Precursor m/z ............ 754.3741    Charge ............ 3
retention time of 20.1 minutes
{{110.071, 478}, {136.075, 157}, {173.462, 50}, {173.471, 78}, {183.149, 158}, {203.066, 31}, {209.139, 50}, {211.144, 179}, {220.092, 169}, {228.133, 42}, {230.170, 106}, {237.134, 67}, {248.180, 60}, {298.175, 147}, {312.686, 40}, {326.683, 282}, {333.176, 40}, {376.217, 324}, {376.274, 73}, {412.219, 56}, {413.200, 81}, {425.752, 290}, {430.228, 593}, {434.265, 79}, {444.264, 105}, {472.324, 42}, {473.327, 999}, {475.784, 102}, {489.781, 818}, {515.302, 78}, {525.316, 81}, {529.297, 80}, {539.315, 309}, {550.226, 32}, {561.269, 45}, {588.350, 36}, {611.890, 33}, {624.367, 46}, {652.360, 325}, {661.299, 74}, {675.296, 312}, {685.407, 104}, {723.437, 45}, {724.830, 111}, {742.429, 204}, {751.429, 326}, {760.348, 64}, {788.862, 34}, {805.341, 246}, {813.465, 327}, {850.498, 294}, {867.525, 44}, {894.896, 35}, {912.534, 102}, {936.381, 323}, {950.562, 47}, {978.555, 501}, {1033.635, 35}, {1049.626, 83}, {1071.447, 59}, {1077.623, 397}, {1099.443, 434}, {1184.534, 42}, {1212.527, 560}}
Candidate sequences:
- (+229.16)-ESDEDMYLHVAGPDPK(+229.16) 99%
Mods: a TMT 6/10/11-plex tag on the N-terminus and a TMT 6/10/11-plex tag on K16
Calculated mass: 2260.1087 Da
Error: -3.7 ppm
Intensity explained: 44%
Taxon: Chaetomium thermophilum
Neutral mass: 2260.100 Da
Peak assignments: imm. H = 110.07, imm. Y = 136.08, internal SD = 203.07, internal HV-28 = 209.14, internal VAG = 228.13, whole tag = 230.17, internal HV = 237.13, y1 = 376.27, y2 = 473.33, b3 = 561.27, y3 = 588.35, b9^2 = 675.30, y4 = 685.41, b10^2 = 724.83, y5 = 742.43, b11^2 = 760.35, b12^2 = 788.86, b5 = 805.34, y6 = 813.47, b14^2 = 894.90, y7 = 912.53, b6 = 936.38, a7 = 1071.45, b7 = 1099.44, a8 = 1184.53, b8 = 1212.53

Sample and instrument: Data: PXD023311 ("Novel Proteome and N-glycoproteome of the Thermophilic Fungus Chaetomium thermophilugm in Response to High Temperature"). The sample was prepared from Thermochaetoides thermophila. Cleavage enzyme: trypsin. The spectra come from Q Exactive Plus, and fragmentation was by HCD.